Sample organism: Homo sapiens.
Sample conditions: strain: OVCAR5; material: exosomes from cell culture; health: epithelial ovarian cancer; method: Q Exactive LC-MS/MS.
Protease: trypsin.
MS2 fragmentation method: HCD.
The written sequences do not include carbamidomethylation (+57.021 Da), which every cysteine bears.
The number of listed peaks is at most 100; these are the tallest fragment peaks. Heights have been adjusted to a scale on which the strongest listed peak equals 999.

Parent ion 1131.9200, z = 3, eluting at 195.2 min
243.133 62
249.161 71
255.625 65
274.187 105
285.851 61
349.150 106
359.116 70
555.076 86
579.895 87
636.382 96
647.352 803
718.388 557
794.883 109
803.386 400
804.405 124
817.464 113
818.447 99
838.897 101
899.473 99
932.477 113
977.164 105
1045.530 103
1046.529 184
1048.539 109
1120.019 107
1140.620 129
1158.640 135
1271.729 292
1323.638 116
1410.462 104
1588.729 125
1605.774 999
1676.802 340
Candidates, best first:
1. LEILQNGLYLIYGQVAPNANYNDVAPFEVR, probability 0.90
PTMs: none | Chemical formula: C156H237N39O46 | Theoretical neutral mass: 3392.7405 Da | Error: -0.7 ppm | Matched intensity: 71% | Backbone bonds with an ion: 10 of 29 | Source protein: Tumor necrosis factor ligand superfamily member 18 (TNFSF18, Q9UNG2) | Position in protein: 87-116
Marked peaks: 1605.774 -> y14, 647.352 -> y5, 718.388 -> y6, 803.386 -> y14++, 1676.802 -> y15, 1046.529 -> y9, 1140.620 -> b10-NH3, 1588.729 -> y14-NH3, 1323.638 -> y11, 817.464 -> y7, 932.477 -> y8, 794.883 -> y14-NH3++, 349.150 -> YGQ internal, 274.187 -> y2, 838.897 -> y15++, 243.133 -> b2